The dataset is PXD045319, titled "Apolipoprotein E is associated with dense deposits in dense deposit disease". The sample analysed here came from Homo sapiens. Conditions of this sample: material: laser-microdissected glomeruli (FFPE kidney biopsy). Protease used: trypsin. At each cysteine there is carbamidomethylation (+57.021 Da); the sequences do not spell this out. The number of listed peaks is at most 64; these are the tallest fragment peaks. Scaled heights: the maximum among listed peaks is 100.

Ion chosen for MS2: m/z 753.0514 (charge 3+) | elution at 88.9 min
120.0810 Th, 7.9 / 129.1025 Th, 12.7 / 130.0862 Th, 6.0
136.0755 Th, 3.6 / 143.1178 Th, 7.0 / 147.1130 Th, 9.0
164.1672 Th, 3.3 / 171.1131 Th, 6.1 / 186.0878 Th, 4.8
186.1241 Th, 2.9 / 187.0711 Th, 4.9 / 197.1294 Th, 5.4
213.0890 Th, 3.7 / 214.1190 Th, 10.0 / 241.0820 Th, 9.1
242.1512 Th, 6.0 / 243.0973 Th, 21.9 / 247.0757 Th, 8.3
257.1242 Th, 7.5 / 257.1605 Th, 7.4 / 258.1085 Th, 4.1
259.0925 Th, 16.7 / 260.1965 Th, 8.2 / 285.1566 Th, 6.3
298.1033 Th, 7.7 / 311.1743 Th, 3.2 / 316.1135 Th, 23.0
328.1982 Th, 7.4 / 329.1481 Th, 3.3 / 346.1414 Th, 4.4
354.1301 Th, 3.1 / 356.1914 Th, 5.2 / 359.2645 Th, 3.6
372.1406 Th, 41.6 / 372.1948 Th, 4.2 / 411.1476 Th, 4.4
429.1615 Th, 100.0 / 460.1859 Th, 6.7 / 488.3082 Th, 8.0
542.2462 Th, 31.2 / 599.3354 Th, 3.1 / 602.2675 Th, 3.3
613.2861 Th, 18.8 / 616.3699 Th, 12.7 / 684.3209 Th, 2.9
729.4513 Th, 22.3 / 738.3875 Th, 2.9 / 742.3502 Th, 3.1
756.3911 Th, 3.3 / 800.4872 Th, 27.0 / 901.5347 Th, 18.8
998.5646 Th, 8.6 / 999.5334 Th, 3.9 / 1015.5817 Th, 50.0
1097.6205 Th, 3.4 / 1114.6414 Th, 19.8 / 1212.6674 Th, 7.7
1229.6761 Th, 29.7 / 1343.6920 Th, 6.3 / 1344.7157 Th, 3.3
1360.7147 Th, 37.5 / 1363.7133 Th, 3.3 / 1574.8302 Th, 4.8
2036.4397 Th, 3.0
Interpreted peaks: {"147.1130": "y1 +K", "260.1965": "y2 +L", "359.2645": "y3 +V", "488.3082": "y4 +E", "616.3699": "y5 +Q", "729.4513": "y6 +L", "800.4872": "y7 +A", "901.5347": "y8 +T", "1015.5817": "y9 +N", "1114.6414": "y10 +V", "1229.6761": "y11 +D", "1360.7147": "y12 +M", "243.0973": "b2 +[+42.0106]-AE", "372.1406": "b3 +E", "429.1615": "b4 +G", "542.2462": "b5 +I", "613.2861": "b6 +A", "684.3209": "b7 +A", "129.1025": "y1-H2O", "130.0862": "y1-NH3", "599.3354": "y5-NH3", "1097.6205": "y10-NH3", "1343.6920": "y12-NH3", "354.1301": "b3-H2O", "411.1476": "b4-H2O", "143.1178": "internal GI-CO", "171.1131": "internal GI", "186.0878": "internal AGG", "186.1241": "internal VN-CO", "187.0711": "internal EG", "214.1190": "internal VN", "241.0820": "internal EE-H2O", "242.1512": "internal LQ", "247.0757": "internal MD", "257.1242": "internal AAGG", "258.1085": "internal QE", "259.0925": "internal EE", "285.1566": "internal AGGV", "298.1033": "internal EEG-H2O", "316.1135": "internal EEG", "329.1481": "internal DVN", "346.1414": "internal VMD", "460.1859": "internal MDVN"}
Interpretation: [+42.0106]-AEEGIAAGGVMDVNTALQEVLK, confident
Modifications: acetylation on the N-terminus
Theoretical neutral mass: 2256.1308 Da
Intensity explained: 87%
Cleavages seen: 18 of 21
Protein match: Small ribosomal subunit protein eS12 (RPS12, P25398)
Location: 2-23
Measured neutral mass: 2256.132 Da
Residues whose order the peaks leave open: A1-E2, G8-V10